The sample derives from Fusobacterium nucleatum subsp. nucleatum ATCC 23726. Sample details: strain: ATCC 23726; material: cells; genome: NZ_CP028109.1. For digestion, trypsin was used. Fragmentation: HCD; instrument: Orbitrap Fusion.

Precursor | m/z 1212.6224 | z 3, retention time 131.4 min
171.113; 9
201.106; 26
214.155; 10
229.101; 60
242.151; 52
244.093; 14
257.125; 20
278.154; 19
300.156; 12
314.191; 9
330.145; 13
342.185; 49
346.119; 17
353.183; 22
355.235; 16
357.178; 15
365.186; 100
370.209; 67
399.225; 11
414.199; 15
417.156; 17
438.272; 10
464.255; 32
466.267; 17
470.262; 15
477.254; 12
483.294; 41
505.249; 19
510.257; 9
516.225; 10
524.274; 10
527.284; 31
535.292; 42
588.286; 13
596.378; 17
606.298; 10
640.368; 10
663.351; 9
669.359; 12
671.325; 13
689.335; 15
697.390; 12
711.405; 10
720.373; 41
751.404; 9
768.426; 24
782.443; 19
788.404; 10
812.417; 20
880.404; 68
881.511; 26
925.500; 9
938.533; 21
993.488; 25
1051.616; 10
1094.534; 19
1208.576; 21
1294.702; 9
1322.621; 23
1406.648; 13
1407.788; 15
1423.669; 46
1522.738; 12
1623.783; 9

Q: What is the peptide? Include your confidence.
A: LQQLIDAVGIENIPMIYTTVTNNTIC[Carbamidomethyl]GQAVSMK
Confidence: very strong, 99%
Lower-ranked matches: none close

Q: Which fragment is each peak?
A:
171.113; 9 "internal-AV"
201.106; 26 "internal-PM-CO"
214.155; 10 "a2"
229.101; 60 "internal-PM"
242.151; 52 "b2"
244.093; 14 "internal-EN"
257.125; 20 "internal-QQ"
278.154; 19 "y2"
300.156; 12 "internal-IDA"
314.191; 9 "none"
330.145; 13 "none"
342.185; 49 "internal-IPM"
346.119; 17 "internal-C[Carbamidomethyl]GQ"
353.183; 22 "b3-NH3"
355.235; 16 "internal-QLI"
357.178; 15 "internal-IEN"
365.186; 100 "y3"
370.209; 67 "b3"
399.225; 11 "internal-IDAV"
414.199; 15 "internal-GIEN"
417.156; 17 "internal-C[Carbamidomethyl]GQA"
438.272; 10 "none"
464.255; 32 "y4"
466.267; 17 "b4-NH3"
470.262; 15 "internal-QLID"
477.254; 12 "none"
483.294; 41 "b4"
505.249; 19 "internal-PMIY"
510.257; 9 "none"
516.225; 10 "none"
524.274; 10 "none"
527.284; 31 "none"
535.292; 42 "y5"
588.286; 13 "none"
596.378; 17 "b5"
606.298; 10 "internal-PMIYT"
640.368; 10 "none"
663.351; 9 "y6"
669.359; 12 "none"
671.325; 13 "none"
689.335; 15 "none"
697.390; 12 "none"
711.405; 10 "b6"
720.373; 41 "y7"
751.404; 9 "none"
768.426; 24 "none"
782.443; 19 "b7"
788.404; 10 "none"
812.417; 20 "none"
880.404; 68 "y8"
881.511; 26 "b8"
925.500; 9 "none"
938.533; 21 "b9"
993.488; 25 "y9"
1051.616; 10 "b10"
1094.534; 19 "y10"
1208.576; 21 "y11"
1294.702; 9 "b12"
1322.621; 23 "y12"
1406.648; 13 "y13-NH3"
1407.788; 15 "b13"
1423.669; 46 "y13"
1522.738; 12 "y14"
1623.783; 9 "y15"